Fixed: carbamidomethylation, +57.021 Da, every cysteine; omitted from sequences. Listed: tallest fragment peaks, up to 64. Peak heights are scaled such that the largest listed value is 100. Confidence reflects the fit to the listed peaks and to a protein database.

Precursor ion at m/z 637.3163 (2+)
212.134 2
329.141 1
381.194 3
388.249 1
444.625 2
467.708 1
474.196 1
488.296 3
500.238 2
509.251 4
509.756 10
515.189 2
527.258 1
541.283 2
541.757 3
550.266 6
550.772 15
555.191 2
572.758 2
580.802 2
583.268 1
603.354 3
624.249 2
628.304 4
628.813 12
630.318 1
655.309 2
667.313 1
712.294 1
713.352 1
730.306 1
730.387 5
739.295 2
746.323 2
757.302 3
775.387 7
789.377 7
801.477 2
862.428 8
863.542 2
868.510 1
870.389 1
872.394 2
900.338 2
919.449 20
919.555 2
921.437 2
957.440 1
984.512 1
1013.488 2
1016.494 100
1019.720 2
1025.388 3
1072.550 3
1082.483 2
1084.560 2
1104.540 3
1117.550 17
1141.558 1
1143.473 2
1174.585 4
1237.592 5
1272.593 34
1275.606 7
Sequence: VGTPGMEDVQIK
Chance of being right: 99%
Backbone bonds with an ion: 6 of 11
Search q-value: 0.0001
From protein: Seipin (PDIGIT_LOCUS13528, A0A9W4UTB9)
Species: Periconia digitata
Stretches of unproven order: M6-V9, Q10-K12
Peaks accounted for:
388.249: y3
500.238: y9-NH3^2+
550.266: y10-H2O^2+
550.772: y10-NH3^2+
628.813: parent-NH3^2+
862.428: y7
919.449: y8
1016.494: y9
1117.550: y10
1174.585: y11

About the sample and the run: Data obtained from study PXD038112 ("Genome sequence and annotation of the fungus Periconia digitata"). The analysed material came from Periconia digitata. The sample: strain: Y3 (CNCM I-4278); material: mycelium. Cleavage enzyme: trypsin. Spectrometer: timsTOF Pro.